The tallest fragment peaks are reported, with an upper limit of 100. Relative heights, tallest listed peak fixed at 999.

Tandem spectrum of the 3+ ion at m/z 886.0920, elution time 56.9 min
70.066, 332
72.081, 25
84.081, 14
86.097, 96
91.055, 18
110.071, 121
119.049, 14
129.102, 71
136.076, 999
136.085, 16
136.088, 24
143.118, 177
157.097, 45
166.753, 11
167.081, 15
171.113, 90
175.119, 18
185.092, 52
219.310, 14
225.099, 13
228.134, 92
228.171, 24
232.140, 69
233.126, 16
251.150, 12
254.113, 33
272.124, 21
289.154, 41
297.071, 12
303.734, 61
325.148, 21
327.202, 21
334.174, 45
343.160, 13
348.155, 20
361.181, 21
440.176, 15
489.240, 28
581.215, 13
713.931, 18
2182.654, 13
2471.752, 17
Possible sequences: {"GIYPSSANYSTDLHSLGQYIQEGR": 0.90}
PTMs: none
Elemental formula: C116H174N32O40
Monoisotopic mass: 2655.2565 Da
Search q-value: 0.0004
Source protein: Glucose-6-phosphate isomerase (pgi, A0ABM9N0D9)
Position in protein: 296-319
Observed mass: 2655.254 Da
Residues whose order the peaks leave open: G1-I2, P4-I20
Assigned peaks:
  136.076 Imm-Y
  70.066 Imm-P
  143.118 a2
  110.071 Imm-H
  86.097 Imm-L/I
  171.113 b2
  232.140 y2
  185.092 internal PS
  157.097 internal PS-CO
  334.174 b3
  254.113 internal PSS-H2O
  489.240 y4
  361.181 y3
  272.124 internal PSS
  348.155 internal YPS
  175.119 y1
  167.081 internal PS-H2O
  343.160 internal PSSA
  225.099 internal HS
  251.150 internal LH

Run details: Organism: Fructobacillus tropaeoli. The digestion used trypsin. The instrument in this experiment was Q Exactive HF; ions were fragmented by HCD.